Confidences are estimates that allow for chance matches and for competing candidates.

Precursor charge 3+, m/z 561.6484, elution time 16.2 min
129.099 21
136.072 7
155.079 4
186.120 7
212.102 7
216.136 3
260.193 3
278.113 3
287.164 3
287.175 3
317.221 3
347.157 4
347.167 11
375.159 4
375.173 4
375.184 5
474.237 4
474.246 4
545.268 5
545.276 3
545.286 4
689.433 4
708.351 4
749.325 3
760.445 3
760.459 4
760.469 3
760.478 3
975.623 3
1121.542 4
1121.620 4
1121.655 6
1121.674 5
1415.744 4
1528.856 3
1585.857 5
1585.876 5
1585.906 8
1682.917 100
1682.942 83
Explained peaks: [(155.079, "b2"), (212.102, "b3"), (260.193, "y2"), (317.221, "y3"), (347.167, "a4"), (375.173, "b4"), (474.237, "b5"), (545.268, "b6"), (689.433, "y7"), (708.351, "b7"), (760.459, "y8"), (1121.620, "y11-17"), (1528.856, "y15"), (1585.857, "y16"), (1682.917, "parent")]
First choice: PGGYVAYSKAATVTGKL (confidence 90%)
Modifications: none | Chemical formula: C77H123N19O23 | Matched intensity: 45% | Cleavages seen: 11 of 16 | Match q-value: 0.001 | Organism: Homo sapiens | Neutral mass: 1681.923 Da | Order not shown by the fragments: S8-K9, A11-T14, K16-L17

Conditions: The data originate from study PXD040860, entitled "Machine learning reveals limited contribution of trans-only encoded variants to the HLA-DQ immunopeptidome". Sample from Homo sapiens. Experimental condition: run type: fraction series; strain: IHW09075; material: HLA-homozygous B lymphoblastoid cells; medium: RPMI with 15% fetal bovine serum and sodium pyruvate; extract: HLA-DQ-bound peptides (SPVL3 antibody affinity eluate); fraction: RP-HPLC fraction 20. There was no protease digestion in this experiment. Acquired on TripleTOF 5600.